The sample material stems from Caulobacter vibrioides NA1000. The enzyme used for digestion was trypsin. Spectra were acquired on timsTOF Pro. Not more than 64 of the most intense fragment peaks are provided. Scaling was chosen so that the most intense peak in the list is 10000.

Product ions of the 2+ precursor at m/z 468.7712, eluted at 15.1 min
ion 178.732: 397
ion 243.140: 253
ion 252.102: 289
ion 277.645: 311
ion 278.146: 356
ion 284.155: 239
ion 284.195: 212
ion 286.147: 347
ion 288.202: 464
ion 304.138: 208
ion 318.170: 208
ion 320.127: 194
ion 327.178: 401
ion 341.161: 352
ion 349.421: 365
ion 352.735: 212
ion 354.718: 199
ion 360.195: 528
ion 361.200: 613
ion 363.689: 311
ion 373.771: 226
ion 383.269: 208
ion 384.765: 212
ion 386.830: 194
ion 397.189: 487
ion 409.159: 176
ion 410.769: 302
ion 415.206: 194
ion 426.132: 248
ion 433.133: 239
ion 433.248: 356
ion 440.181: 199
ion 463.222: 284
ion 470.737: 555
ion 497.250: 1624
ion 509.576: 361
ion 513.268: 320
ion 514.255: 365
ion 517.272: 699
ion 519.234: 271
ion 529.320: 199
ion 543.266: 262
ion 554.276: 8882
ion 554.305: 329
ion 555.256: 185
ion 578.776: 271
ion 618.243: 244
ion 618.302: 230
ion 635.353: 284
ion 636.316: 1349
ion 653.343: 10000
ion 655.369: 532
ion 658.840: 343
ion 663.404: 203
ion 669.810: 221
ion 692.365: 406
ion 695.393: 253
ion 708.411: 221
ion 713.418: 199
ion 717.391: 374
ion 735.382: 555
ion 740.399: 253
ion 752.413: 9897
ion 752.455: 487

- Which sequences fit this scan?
  AIVVGHGQR
Assignment confidence: near certain, 99%
Alternatives: n/a

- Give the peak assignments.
  y5++ = 277.645, b3 = 284.195, y2-NH3 = 286.147, y6++ = 327.178, y3 = 360.195, b4 = 383.269, y8++ = 433.248, y4 = 497.250, y5 = 554.276, y6-NH3 = 636.316, y6 = 653.343, y7-NH3 = 735.382, y7 = 752.413

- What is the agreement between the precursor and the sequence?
  The computed m/z is 468.7723; the error is therefore -2.4 ppm.